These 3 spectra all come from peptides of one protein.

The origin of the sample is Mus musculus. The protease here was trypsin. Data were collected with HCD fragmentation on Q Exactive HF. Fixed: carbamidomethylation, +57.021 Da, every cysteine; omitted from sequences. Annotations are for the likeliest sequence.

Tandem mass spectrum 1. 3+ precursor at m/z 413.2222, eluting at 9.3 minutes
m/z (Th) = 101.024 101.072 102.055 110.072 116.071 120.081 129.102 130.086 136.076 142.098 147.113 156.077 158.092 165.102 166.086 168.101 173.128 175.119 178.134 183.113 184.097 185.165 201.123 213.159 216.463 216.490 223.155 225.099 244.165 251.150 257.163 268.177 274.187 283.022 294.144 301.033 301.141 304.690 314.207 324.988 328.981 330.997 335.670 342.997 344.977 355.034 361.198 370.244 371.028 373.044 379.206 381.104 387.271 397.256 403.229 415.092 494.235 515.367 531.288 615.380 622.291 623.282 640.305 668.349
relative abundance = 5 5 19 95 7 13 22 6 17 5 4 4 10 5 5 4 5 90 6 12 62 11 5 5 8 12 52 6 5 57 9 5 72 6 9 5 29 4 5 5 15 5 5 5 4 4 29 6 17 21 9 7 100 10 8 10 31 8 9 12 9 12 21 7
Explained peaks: 387.271: y(3); 110.072: imm(H); 175.119: y(1); 274.187: y(2); 251.150: b(2); 223.155: a(2); 494.235: b(4); 361.198: b(3)-H2O; 102.055: imm(E); 623.282: b(5); 615.380: y(4); 185.165: internal LV-CO; 158.092: y(1)-NH3; 379.206: b(3); 257.163: y(2)-NH3; 370.244: y(3)-NH3; 101.072: imm(Q); 213.159: internal LV
Possible sequences:
1. HIQDEK[Succinyl]LVR (0.99)

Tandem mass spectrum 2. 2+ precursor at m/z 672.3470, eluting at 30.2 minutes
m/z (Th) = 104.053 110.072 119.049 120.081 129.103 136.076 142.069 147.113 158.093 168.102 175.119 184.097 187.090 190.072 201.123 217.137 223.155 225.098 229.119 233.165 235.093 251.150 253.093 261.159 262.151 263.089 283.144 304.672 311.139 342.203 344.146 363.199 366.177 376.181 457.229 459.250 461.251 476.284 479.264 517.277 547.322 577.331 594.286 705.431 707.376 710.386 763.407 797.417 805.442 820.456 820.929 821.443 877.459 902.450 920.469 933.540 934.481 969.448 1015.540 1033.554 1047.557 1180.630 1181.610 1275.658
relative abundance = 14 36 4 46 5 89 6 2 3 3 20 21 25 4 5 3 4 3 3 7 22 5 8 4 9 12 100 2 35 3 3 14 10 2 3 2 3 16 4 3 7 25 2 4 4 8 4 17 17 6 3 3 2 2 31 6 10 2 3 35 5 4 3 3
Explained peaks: 283.144: a(2); 136.076: imm(Y); 120.081: imm(F); 311.139: b(2); 1033.554: y(8); 920.469: y(7); 577.331: y(5); 175.119: y(1); 805.442: y(6); 476.284: y(4); 363.199: y(3); 262.151: y(2); 233.165: internal FL-CO; 201.123: internal LD-CO; 1180.630: y(9); 261.159: internal FL; 457.229: internal LDK[Succinyl]; 229.119: internal LD; 517.277: y(8) 2+; 344.146: internal DK[Succinyl]; 158.093: y(1)-NH3; 1015.540: y(8)-H2O; 902.450: y(7)-H2O
Possible sequences:
1. YFLDK[Succinyl]TLTSR (0.99)

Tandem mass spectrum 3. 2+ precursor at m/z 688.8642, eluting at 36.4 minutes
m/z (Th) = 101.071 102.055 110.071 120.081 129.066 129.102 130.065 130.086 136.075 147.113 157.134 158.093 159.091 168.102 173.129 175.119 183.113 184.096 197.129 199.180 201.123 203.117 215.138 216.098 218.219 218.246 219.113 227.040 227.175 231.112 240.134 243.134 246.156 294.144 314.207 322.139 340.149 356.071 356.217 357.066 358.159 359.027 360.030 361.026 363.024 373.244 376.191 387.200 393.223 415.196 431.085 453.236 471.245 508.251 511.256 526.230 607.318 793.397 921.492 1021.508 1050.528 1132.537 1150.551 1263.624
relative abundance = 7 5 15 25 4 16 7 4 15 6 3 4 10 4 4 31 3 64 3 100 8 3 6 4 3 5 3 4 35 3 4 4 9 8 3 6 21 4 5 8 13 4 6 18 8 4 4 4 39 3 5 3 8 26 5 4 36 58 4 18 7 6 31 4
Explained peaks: 199.180: a(2); 793.397: y(6); 393.223: y(3); 607.318: y(5); 227.175: b(2); 175.119: y(1); 1150.551: y(8); 508.251: y(4); 120.081: imm(F); 340.149: internal EK[Succinyl]-H2O; 1021.508: y(7); 358.159: internal EK[Succinyl]; 159.091: imm(W); 246.156: y(2); 471.245: internal IEK[Succinyl]; 215.138: internal IE-CO; 1132.537: y(8)-H2O; 356.217: b(3); 511.256: y(7) 2+; 102.055: imm(E); 387.200: internal K[Succinyl]W-CO; 1263.624: y(9); 243.134: internal IE; 158.093: y(1)-NH3; 415.196: internal K[Succinyl]W; 453.236: internal IEK[Succinyl]-H2O; 219.113: internal FA
Possible sequences:
1. IIEK[Succinyl]WVDFAR (0.99)

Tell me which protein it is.
Branched-chain alpha-ketoacid dehydrogenase kinase (Bckdk, O55028).

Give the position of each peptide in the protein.
HIQDEKLVR (179-187), YFLDKTLTSR (188-197), IIEKWVDFAR (230-239).

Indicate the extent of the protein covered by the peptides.
In residues: 29 of 412, or 7%.